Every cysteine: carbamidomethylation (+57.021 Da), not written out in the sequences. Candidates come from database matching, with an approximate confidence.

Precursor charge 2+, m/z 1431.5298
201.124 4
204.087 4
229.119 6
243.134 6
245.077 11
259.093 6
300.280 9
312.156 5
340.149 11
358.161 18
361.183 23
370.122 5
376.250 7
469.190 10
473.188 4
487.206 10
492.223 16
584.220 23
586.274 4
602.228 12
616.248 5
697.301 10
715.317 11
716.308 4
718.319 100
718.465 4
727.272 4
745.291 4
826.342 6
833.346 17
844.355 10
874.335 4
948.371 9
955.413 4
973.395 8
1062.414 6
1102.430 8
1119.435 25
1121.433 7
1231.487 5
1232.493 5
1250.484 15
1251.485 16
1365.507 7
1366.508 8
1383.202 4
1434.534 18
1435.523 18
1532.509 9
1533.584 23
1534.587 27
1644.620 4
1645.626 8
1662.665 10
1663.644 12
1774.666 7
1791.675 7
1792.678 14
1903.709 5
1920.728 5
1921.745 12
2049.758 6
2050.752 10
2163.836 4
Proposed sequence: EDLEDLEEEEVS[Phospho]DMGNDDPEMGER - secure
Calculated mass: 2861.0416 Da
Mass error: +1.2 ppm
Matched intensity: 79%
Bonds covered: 19 of 23
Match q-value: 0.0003
Taxon: Homo sapiens
Observed mass: 2861.045 Da
Order not shown by the fragments: E1-D2, P19-E20, G22-R24
Fragment assignments: 201.124 is internal DL-CO | 229.119 is internal DL | 243.134 is internal LE | 245.077 is b2 | 259.093 is internal EE | 340.149 is b3-H2O | 358.161 is b3 | 361.183 is y3 | 469.190 is b4-H2O | 473.188 is internal DLED | 487.206 is b4 | 492.223 is y4 | 584.220 is b5-H2O | 602.228 is b5 | 697.301 is b6-H2O | 715.317 is b6 | 718.319 is y6 | 826.342 is b7-H2O | 833.346 is y7 | 844.355 is b7 | 948.371 is y8 | 973.395 is b8 | 1062.414 is y9 | 1102.430 is b9 | 1119.435 is y10 | 1231.487 is b10 | 1232.493 is b10 13C | 1250.484 is y11 | 1251.485 is y11 13C | 1365.507 is y12 | 1366.508 is y12 13C | 1434.534 is y13-H3PO4 | 1532.509 is y13 | 1533.584 is y14-H3PO4 | 1534.587 is y14-H3PO4 13C | 1645.626 is b14-H3PO4 | 1791.675 is y16-H3PO4 | 1792.678 is y16-H3PO4 13C | 1920.728 is y17-H3PO4 | 2049.758 is y18-H3PO4 | 2050.752 is y18-H3PO4 13C

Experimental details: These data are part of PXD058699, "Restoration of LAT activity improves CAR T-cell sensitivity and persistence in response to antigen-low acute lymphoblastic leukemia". Organism: Homo sapiens. Proteins were cut into peptides with trypsin. Recorded with HCD fragmentation (instrument: Q Exactive HF-X).